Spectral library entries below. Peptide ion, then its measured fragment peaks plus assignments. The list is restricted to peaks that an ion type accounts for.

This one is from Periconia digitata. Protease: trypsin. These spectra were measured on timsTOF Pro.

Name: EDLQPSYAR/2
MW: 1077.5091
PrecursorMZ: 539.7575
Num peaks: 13
352.175 2 y6-H2O²⁺
357.172 2 int. DLQ
409.211 3 y7-NH3²⁺
458.217 1 a4
468.205 1 b4-H2O
486.215 3 b4
496.251 2 y4
576.274 7 y5-NH3
593.298 100 y5
704.330 9 y6-NH3
721.356 19 y6
834.435 8 y7
932.431 2 y8-NH3
Match probability: 99%

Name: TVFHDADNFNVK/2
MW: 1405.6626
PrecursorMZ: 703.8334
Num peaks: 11
600.268 3 b5
621.325 2 y5
736.351 2 y6
786.346 1 b7
807.398 4 y7
922.417 6 y8
1042.479 1 y9-NH3
1059.476 7 y9
1161.497 1 b10
1206.541 17 y10
1406.659 100 prec
Match probability: 99%

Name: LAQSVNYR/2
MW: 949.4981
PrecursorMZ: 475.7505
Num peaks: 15
321.150 1 y2-NH3
338.178 4 y2
374.684 6 y6-H2O²⁺
382.206 1 b4-H2O
410.699 2 y7-NH3²⁺
452.222 9 y3
551.288 22 y4
638.321 88 y5
748.370 7 y6-H2O
749.350 24 y6-NH3
766.379 100 y6
819.398 3 y7-H2O
820.391 9 y7-NH3
837.415 56 y7
950.496 5 prec
Match probability: 99%